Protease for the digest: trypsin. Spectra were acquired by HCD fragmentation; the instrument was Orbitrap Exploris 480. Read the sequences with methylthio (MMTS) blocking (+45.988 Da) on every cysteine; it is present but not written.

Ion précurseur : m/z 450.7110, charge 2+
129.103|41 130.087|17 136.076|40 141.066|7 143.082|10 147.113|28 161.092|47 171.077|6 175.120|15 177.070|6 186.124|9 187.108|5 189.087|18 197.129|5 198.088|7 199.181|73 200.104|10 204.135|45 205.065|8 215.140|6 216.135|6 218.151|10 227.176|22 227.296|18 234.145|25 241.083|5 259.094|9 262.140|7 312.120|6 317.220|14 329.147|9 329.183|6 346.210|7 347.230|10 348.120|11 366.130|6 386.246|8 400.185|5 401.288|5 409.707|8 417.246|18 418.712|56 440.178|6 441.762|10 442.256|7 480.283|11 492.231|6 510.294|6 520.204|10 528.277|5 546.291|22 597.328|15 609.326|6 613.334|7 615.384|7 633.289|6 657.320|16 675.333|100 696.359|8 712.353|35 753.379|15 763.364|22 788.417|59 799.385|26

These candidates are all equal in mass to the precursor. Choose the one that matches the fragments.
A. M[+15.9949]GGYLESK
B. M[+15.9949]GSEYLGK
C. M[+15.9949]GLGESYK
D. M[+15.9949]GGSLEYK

Option B. Tally of matched b and y ions: 5 for A, 8 for B, 4 for C and 4 for D.

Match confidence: very high, 99%
Peak labels: y1-H2O 129.103 | y1-NH3 130.087 | imm Y 136.076 | b2-CH4SO 141.066 | y1 147.113 | a2 177.070 | y2-H2O 186.124 | y2-NH3 187.108 | y2 204.135 | b2 205.065 | y3 317.220 | p-CH4SO++ 418.712 | y4 480.283 | b5-CH4SO 520.204 | y5 609.326 | b6-CH4SO 633.289 | y6 696.359 | y7 753.379